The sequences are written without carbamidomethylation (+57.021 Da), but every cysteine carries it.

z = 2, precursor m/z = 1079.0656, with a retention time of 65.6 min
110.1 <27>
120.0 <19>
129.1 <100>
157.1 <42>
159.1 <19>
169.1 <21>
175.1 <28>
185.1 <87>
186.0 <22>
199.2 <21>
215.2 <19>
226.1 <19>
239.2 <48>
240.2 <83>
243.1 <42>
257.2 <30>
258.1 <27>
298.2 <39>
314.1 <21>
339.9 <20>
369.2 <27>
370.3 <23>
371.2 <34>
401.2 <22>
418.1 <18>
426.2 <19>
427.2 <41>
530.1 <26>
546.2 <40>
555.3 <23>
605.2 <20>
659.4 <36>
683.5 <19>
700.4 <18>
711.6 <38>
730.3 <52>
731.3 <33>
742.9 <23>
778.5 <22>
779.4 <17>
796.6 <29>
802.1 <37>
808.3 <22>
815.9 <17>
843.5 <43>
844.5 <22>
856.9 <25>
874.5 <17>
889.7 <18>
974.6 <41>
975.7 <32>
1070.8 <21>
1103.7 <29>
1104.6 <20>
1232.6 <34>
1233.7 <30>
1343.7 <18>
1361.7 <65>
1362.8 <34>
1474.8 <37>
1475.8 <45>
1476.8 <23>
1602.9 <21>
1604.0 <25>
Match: ALLEQKIEEEMLALQNER (prob. 0.99)
Mods: none | Molecular formula: C92H157N25O32S | Calculated monoisotopic mass: 2156.1147 Da | Error: +0.9 ppm | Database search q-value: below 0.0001 | Protein: Serine/threonine-protein kinase TAO1 (Taok1, Q5F2E8) | Protein's organism: Mus musculus | Precursor neutral mass: 2156.117 Da | Residues whose order the peaks leave open: A1-L2, N16-E17
Assignments:
110.1 <27> [unassigned]
120.0 <19> [unassigned]
129.1 <100> [unassigned]
157.1 <42> [a2]
159.1 <19> [unassigned]
169.1 <21> [unassigned]
175.1 <28> [y1]
185.1 <87> [b2]
186.0 <22> [unassigned]
199.2 <21> [unassigned]
215.2 <19> [unassigned]
226.1 <19> [unassigned]
239.2 <48> [unassigned]
240.2 <83> [unassigned]
243.1 <42> [unassigned]
257.2 <30> [unassigned]
258.1 <27> [unassigned]
298.2 <39> [b3]
314.1 <21> [unassigned]
339.9 <20> [unassigned]
369.2 <27> [unassigned]
370.3 <23> [unassigned]
371.2 <34> [unassigned]
401.2 <22> [y3-NH3]
418.1 <18> [y3]
426.2 <19> [unassigned]
427.2 <41> [b4]
530.1 <26> [unassigned]
546.2 <40> [y4]
555.3 <23> [b5]
605.2 <20> [unassigned]
659.4 <36> [y5]
683.5 <19> [b6]
700.4 <18> [unassigned]
711.6 <38> [unassigned]
730.3 <52> [y6]
731.3 <33> [unassigned]
742.9 <23> [unassigned]
778.5 <22> [b7-H2O]
779.4 <17> [unassigned]
796.6 <29> [b7]
802.1 <37> [y13++]
808.3 <22> [unassigned]
815.9 <17> [unassigned]
843.5 <43> [y7]
844.5 <22> [y7 iso1]
856.9 <25> [unassigned]
874.5 <17> [unassigned]
889.7 <18> [unassigned]
974.6 <41> [y8]
975.7 <32> [y8 iso1]
1070.8 <21> [unassigned]
1103.7 <29> [y9]
1104.6 <20> [y9 iso1]
1232.6 <34> [y10]
1233.7 <30> [y10 iso1]
1343.7 <18> [y11-H2O]
1361.7 <65> [y11]
1362.8 <34> [y11 iso1]
1474.8 <37> [y12]
1475.8 <45> [unassigned]
1476.8 <23> [unassigned]
1602.9 <21> [y13]
1604.0 <25> [y13 iso1]

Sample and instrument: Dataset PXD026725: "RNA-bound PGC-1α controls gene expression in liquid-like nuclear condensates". Species: Mus musculus. Peptides were produced with trypsin as the protease. Fragment masses are of low resolution, good to about 0.5 m/z.